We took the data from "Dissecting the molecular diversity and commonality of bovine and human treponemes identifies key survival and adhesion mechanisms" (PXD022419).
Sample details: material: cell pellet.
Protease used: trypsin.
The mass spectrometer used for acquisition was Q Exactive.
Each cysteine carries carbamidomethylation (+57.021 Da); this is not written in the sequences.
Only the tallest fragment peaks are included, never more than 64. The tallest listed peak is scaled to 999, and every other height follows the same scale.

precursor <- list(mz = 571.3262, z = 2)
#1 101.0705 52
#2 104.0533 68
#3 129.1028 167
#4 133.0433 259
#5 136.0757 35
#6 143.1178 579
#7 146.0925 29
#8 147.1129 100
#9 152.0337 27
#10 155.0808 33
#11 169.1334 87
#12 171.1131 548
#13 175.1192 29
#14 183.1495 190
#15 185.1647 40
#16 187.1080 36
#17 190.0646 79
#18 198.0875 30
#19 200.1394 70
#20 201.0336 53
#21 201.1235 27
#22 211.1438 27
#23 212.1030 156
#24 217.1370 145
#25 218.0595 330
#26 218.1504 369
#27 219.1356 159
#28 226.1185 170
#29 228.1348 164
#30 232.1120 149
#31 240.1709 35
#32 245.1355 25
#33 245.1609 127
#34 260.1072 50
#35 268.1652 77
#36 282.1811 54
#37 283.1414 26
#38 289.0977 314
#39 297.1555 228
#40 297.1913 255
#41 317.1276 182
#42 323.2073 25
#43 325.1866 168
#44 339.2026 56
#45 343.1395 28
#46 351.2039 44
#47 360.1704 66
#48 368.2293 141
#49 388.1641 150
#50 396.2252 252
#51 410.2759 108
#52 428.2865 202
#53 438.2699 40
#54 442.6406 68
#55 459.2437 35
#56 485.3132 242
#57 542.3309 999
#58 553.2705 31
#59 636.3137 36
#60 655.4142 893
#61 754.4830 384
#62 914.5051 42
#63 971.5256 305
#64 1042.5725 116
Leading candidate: VAGCVIGGPIAK
Confidence in the match: 0.99
PTMs: only the fixed ones
Formula: C50H88N14O14S
Calculated monoisotopic mass: 1140.6325 Da
Backbone bonds with an ion: 10 of 11
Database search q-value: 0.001
Protein match: Sodium/glutamate symporter (HMPREF9195_01427, A0AA87NRC1)
Cleavage: one end was not made by the enzyme
Matched peaks:
#1 101.0705 52 <n/a>
#2 104.0533 68 <n/a>
#3 129.1028 167 <y1-H2O>
#4 133.0433 259 <imm C(cam)>
#5 136.0757 35 <n/a>
#6 143.1178 579 <a2>
#7 146.0925 29 <n/a>
#8 147.1129 100 <y1>
#9 152.0337 27 <n/a>
#10 155.0808 33 <int GP>
#11 169.1334 87 <n/a>
#12 171.1131 548 <b2>
#13 175.1192 29 <n/a>
#14 183.1495 190 <int PI-CO>
#15 185.1647 40 <n/a>
#16 187.1080 36 <n/a>
#17 190.0646 79 <int GC-CO>
#18 198.0875 30 <n/a>
#19 200.1394 70 <a3>
#20 201.0336 53 <n/a>
#21 201.1235 27 <y2-NH3>
#22 211.1438 27 <int PI>
#23 212.1030 156 <int GGP>
#24 217.1370 145 <n/a>
#25 218.0595 330 <int GC>
#26 218.1504 369 <y2>
#27 219.1356 159 <n/a>
#28 226.1185 170 <n/a>
#29 228.1348 164 <b3>
#30 232.1120 149 <int CV-CO>
#31 240.1709 35 <n/a>
#32 245.1355 25 <n/a>
#33 245.1609 127 <n/a>
#34 260.1072 50 <int CV>
#35 268.1652 77 <int GPI>
#36 282.1811 54 <int PIA>
#37 283.1414 26 <n/a>
#38 289.0977 314 <int AGC>
#39 297.1555 228 <n/a>
#40 297.1913 255 <n/a>
#41 317.1276 182 <int GCV>
#42 323.2073 25 <n/a>
#43 325.1866 168 <int IGGP>
#44 339.2026 56 <int GPIA>
#45 343.1395 28 <n/a>
#46 351.2039 44 <n/a>
#47 360.1704 66 <a4>
#48 368.2293 141 <n/a>
#49 388.1641 150 <b4>
#50 396.2252 252 <n/a>
#51 410.2759 108 <y4-H2O>
#52 428.2865 202 <y4>
#53 438.2699 40 <n/a>
#54 442.6406 68 <n/a>
#55 459.2437 35 <n/a>
#56 485.3132 242 <y5>
#57 542.3309 999 <y6>
#58 553.2705 31 <n/a>
#59 636.3137 36 <n/a>
#60 655.4142 893 <y7>
#61 754.4830 384 <y8>
#62 914.5051 42 <y9>
#63 971.5256 305 <n/a>
#64 1042.5725 116 <y11>